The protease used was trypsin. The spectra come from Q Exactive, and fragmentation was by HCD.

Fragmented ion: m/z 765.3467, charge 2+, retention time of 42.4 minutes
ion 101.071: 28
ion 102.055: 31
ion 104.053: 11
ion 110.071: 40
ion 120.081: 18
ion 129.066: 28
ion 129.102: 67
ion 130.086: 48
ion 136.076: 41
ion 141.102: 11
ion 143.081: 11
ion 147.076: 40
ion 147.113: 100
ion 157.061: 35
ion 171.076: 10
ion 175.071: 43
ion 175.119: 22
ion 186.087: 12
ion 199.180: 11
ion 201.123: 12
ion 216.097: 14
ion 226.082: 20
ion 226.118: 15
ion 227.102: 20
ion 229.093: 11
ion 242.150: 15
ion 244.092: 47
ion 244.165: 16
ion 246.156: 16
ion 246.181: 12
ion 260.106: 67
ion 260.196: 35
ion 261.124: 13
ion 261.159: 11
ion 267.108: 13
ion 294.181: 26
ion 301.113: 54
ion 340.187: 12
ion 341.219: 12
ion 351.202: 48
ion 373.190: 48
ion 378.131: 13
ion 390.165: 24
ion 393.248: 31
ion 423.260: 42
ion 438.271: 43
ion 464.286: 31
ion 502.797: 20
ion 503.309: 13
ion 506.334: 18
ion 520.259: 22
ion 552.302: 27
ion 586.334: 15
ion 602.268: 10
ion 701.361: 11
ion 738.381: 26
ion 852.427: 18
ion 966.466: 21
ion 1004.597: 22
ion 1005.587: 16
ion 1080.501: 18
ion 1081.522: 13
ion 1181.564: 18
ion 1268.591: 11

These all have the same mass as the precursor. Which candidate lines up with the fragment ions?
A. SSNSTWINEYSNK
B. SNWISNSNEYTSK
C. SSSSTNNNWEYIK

SSSSTNNNWEYIK, labeled C.

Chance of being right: 99%
Fragment matches:
mz,ion
102.055,Imm-E
129.102,y1-18
130.086,y1-17
136.076,Imm-Y
147.076,a2
147.113,y1
157.061,b2-18
175.071,b2
244.092,b3-18
260.196,y2
423.260,y3
552.302,y4
738.381,y5
852.427,y6
966.466,y7
1080.501,y8
1181.564,y9
1268.591,y10